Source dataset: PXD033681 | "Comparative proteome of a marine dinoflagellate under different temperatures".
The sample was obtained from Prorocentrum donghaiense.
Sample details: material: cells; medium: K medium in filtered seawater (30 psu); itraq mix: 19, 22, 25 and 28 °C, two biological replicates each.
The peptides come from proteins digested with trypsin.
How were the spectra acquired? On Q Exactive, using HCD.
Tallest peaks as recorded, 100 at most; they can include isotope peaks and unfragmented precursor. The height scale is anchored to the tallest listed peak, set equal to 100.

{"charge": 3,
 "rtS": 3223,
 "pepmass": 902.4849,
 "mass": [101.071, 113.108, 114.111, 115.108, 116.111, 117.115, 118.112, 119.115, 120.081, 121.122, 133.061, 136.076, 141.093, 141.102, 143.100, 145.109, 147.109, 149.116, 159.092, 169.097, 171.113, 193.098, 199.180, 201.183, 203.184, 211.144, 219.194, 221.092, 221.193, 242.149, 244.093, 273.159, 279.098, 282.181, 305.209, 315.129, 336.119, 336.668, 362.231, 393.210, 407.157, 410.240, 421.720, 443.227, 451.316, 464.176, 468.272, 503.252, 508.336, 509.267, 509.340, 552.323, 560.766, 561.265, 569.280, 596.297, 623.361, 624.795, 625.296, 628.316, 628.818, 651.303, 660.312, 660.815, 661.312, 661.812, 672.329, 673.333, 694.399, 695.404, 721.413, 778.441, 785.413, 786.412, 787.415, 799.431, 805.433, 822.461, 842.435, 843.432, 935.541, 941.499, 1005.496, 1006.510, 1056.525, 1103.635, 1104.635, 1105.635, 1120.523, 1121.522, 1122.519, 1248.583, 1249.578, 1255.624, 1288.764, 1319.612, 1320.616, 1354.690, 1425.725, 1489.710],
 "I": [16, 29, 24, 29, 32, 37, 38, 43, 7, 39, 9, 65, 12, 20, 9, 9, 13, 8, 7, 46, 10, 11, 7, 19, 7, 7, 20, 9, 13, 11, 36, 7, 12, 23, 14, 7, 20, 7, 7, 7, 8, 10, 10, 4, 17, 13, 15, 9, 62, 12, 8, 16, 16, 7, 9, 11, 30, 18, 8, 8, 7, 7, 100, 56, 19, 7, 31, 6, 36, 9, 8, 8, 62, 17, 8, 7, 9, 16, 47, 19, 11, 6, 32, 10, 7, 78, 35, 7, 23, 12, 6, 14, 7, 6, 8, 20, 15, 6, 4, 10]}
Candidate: [iTRAQ8plex]-GM[Oxidation]YLGYDQAVALPALQADGK[iTRAQ8plex] - 99%
Chemical formula: C107[13C]14H193N29[15N]2O36S | Monoisotopic mass: 2704.4356 Da | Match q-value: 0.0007 | Measured neutral mass: 2704.433 Da
Matched peaks: [(451.32, "y1"), (508.34, "y2"), (623.36, "y3"), (694.40, "y4"), (822.46, "y5"), (935.54, "y6"), (468.27, "y6++"), (1103.64, "y8"), (552.32, "y8++"), (362.23, "b1"), (509.27, "b2"), (672.33, "b3"), (785.41, "b4"), (842.44, "b5"), (1005.50, "b6"), (1120.52, "b7"), (1248.58, "b8"), (1319.61, "b9"), (1489.71, "b11"), (805.43, "y5-NH3"), (721.41, "b4-CH4SO"), (778.44, "b5-CH4SO"), (941.50, "b6-CH4SO"), (1056.53, "b7-CH4SO"), (1255.62, "b9-CH4SO"), (1354.69, "b10-CH4SO"), (1425.73, "b11-CH4SO"), (141.10, "int PA-CO"), (169.10, "int PA"), (171.11, "int LG"), (193.10, "int GY-CO"), (211.14, "int LP"), (221.09, "int GY"), (242.15, "int LQ"), (244.09, "int DQ"), (279.10, "int YD"), (282.18, "int ALP"), (315.13, "int DQA"), (336.12, "int GYD"), (407.16, "int YDQ"), (410.24, "int PALQ"), (464.18, "int GYDQ"), (596.30, "int PALQAD"), (101.07, "Q immonium"), (136.08, "Y immonium"), (305.21, "tag ion"), (113.11, "reporter"), (114.11, "reporter"), (115.11, "reporter"), (116.11, "reporter"), (117.12, "reporter"), (118.11, "reporter"), (119.12, "reporter"), (121.12, "reporter"), (509.34, "y2 iso1"), (673.33, "b3 iso1"), (695.40, "y4 iso1"), (786.41, "b4 iso1"), (787.42, "b4 iso2"), (843.43, "b5 iso1"), (1104.64, "y8 iso1"), (1105.64, "y8 iso2"), (1121.52, "b7 iso1"), (1122.52, "b7 iso2"), (1249.58, "b8 iso1"), (1320.62, "b9 iso1")]